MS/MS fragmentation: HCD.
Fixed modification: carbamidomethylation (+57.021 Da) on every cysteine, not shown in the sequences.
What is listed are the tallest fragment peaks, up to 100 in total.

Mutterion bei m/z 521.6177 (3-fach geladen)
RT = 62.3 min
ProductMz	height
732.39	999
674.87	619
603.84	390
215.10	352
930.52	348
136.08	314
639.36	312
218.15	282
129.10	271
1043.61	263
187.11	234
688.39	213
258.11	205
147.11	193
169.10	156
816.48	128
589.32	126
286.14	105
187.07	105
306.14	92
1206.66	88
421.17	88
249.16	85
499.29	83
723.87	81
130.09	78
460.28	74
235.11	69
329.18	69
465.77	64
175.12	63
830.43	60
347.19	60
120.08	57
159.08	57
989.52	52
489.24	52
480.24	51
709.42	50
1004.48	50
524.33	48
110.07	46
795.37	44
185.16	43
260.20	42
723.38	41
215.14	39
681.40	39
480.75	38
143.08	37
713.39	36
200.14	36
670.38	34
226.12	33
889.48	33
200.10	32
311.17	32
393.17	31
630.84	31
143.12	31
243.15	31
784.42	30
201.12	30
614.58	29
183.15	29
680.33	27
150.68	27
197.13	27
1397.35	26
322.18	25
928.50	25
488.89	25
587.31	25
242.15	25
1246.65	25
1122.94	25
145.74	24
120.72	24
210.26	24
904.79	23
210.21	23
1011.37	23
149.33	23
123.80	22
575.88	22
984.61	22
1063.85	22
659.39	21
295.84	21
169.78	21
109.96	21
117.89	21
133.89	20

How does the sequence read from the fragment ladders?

At charge 3+, a precursor m/z of 521.6177 gives a neutral mass of 1561.831 Da.

Reading from the C-terminal end, the y series starts at water plus a proton (19.018):
y1 147.11: +128.09 = K
y2 218.15: +71.04 = A
y3 347.19: +129.04 = E
y4 460.28: +113.09 = L/I
y5 589.32: +129.04 = E
y6 688.39: +99.07 = V
y7 816.48: +128.09 = K
y8 930.52: +114.04 = N
y9 1043.61: +113.09 = L/I
y10 1206.66: +163.05 = Y
MH+ minus the last y ion: 356.18 = an open gap

b ions read from the N-terminal end; the starting point is a proton (1.007):
b2 215.10: +214.09 = possibly D + V (order not shown)
b3 286.14: +71.04 = A

Joining the ladders at b 286.14 and y 1206.66: 71.05 = A

Reading, N- to C-terminus: {214.09}AAYLNKVELEAK (unresolved stretches are given as masses). Read L as L or I.

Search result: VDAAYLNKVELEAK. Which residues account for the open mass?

Gap 214.09 -> VD (214.095)
Peptide mass: 1561.835 Da (calculated).

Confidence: secure
Annotated peaks:
- 732.39: y_13^2
- 674.87: y_12^2
- 603.84: y_10^2
- 215.10: b_2
- 930.52: y_8
- 136.08: imm Y
- 639.36: y_11^2
- 218.15: y_2
- 129.10: y_1-H2O
- 1043.61: y_9
- 187.11: a_2
- 688.39: y_6
- 258.11: DAA internal
- 147.11: y_1
- 816.48: y_7
- 589.32: y_5
- 286.14: b_3
- 187.07: DA internal
- 306.14: AAY internal
- 1206.66: y_10
- 421.17: DAAY internal
- 723.87: y_13-NH3^2
- 130.09: y_1-NH3
- 460.28: y_4
- 235.11: AY internal
- 329.18: y_3-H2O
- 465.77: y_8^2
- 347.19: y_3
- 159.08: DA-CO internal
- 723.38: y_13-H2O^2
- 143.08: AA internal
- 200.14: y_2-H2O
- 670.38: y_6-H2O
- 630.84: y_11-NH3^2
- 201.12: y_2-NH3